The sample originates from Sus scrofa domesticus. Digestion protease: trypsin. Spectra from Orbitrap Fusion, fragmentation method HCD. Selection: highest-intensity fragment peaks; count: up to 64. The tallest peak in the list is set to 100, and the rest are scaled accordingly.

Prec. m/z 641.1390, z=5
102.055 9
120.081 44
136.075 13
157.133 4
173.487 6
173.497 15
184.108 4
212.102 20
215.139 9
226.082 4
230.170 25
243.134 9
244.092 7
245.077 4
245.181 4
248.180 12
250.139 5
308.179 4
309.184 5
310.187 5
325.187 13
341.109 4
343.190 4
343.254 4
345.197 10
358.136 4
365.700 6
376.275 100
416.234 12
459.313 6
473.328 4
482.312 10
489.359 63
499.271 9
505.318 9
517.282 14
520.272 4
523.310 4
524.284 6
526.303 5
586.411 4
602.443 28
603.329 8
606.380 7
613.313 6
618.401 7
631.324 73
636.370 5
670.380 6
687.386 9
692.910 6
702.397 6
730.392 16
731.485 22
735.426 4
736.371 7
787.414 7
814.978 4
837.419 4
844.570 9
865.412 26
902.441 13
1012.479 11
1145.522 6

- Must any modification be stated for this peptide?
  Yes. Modification list: a TMT 6/10/11-plex tag on the N-terminus and a TMT 6/10/11-plex tag on K26.

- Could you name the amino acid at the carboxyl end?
  K (lysine).

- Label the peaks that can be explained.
  y1 +K[+229.1629] 376.275, y2 +L 489.359, y2^2+ 245.181, y3 +L 602.443, y4 +E 731.485, y5 +L 844.570, b1 +[+229.1629]-D 345.197, b2 +A 416.234, b3 +T 517.282, b4 +N 631.324, b5 +V 730.392, b6 +G 787.414, b7 +D 902.441, b10 +EGG 1145.522, b3-18 499.271, b4-18 613.313, a4 603.329, a5 702.397, int PN-28 184.108, int PN 212.102, int LE-28 215.139, int EN-18 226.082, int LE 243.134, int EN 244.092, int DE 245.077, int PNI 325.187, int ENN 358.136, imm. E 102.055, imm. F 120.081, intact tag 230.170

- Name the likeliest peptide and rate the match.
  [+229.1629]-DATNVGDEGGFAPNILENNEALELLK[+229.1629] - 0.99